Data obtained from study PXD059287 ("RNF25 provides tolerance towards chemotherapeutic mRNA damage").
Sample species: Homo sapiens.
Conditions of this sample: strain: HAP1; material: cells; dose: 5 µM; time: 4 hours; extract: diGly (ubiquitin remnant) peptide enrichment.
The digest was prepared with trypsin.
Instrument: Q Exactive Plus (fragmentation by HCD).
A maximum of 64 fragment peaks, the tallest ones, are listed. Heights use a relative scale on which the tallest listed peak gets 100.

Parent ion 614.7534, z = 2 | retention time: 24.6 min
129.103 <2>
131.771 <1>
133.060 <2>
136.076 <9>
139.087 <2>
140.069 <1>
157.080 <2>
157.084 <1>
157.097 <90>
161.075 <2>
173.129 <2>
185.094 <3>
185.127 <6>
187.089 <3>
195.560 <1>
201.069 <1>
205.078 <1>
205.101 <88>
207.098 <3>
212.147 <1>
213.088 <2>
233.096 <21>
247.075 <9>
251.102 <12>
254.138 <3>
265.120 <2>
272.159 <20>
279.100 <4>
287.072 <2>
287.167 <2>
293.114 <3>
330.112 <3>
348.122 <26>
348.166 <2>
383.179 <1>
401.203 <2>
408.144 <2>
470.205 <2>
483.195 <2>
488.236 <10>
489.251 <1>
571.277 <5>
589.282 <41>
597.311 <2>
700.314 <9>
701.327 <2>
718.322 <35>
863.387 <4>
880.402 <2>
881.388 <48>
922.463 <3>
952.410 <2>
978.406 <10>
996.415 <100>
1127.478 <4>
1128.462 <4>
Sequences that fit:
1) TMDYETSESR(+10.01)	near certain
Modifications: a heavy SILAC label on R10; Elemental formula: C42[13C]6H75N9[15N]4O22S; Error: -2.5 ppm; Intensity explained: 74%; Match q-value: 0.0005; Organism: Homo sapiens; Measured neutral mass: 1227.492 Da; Order not shown by the fragments: T1-M2
Fragment ions: 185.127 (y1); 272.159 (y2); 401.203 (y3); 488.236 (y4); 589.282 (y5); 718.322 (y6); 881.388 (y7); 996.415 (y8); 233.096 (b2); 348.122 (b3); 700.314 (y6-H2O); 978.406 (y8-H2O); 330.112 (b3-H2O); 205.101 (a2); 247.075 (internal MD); 251.102 (internal DY-CO); 265.120 (internal YE-CO); 279.100 (internal DY); 293.114 (internal YE); 136.076 (imm. Y)